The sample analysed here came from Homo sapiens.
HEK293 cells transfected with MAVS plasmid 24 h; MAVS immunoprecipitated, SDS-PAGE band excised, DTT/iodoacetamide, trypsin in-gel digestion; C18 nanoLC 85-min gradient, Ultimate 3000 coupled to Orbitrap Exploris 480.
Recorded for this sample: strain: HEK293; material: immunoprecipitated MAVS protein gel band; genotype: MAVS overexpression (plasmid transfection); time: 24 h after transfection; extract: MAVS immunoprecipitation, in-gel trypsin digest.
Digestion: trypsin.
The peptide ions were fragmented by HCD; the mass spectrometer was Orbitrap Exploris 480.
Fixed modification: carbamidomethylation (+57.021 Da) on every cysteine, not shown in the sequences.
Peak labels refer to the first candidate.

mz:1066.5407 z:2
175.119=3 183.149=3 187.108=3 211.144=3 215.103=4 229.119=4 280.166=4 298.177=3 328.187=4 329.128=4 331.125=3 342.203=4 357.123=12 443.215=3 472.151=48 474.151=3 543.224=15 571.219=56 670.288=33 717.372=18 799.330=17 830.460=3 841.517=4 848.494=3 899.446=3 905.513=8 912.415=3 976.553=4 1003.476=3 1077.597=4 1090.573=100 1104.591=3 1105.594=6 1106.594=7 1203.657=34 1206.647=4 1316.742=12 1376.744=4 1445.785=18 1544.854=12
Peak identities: 175.119 [y1]; 183.149 [internal-LP-CO]; 187.108 [internal-VD-CO]; 211.144 [internal-LP]; 215.103 [internal-VD]; 229.119 [internal-VE]; 328.187 [internal-VVE]; 342.203 [internal-VEI]; 357.123 [b3-NH3]; 443.215 [internal-DVVE]; 472.151 [b4-NH3]; 571.219 [b5-NH3]; 670.288 [b6-NH3]; 717.372 [y6]; 799.330 [b7-NH3]; 830.460 [y7]; 912.415 [b8-NH3]; 1090.573 [y9]; 1203.657 [y10]; 1316.742 [y11]; 1445.785 [y12]; 1544.854 [y13]
Top candidate: CNVDVVEILPYLPCLTAR, probability 0.90
Modifications: only the fixed ones | Formula: C94H154N24O28S2 | Calculated monoisotopic mass: 2131.0806 Da | Mass error: -6.4 ppm | Intensity explained: 83% | Cleavages seen: 8 of 17 | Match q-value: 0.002 | Organism: Homo sapiens | Residues whose order the peaks leave open: C1-V5, P10-Y11, P13-A17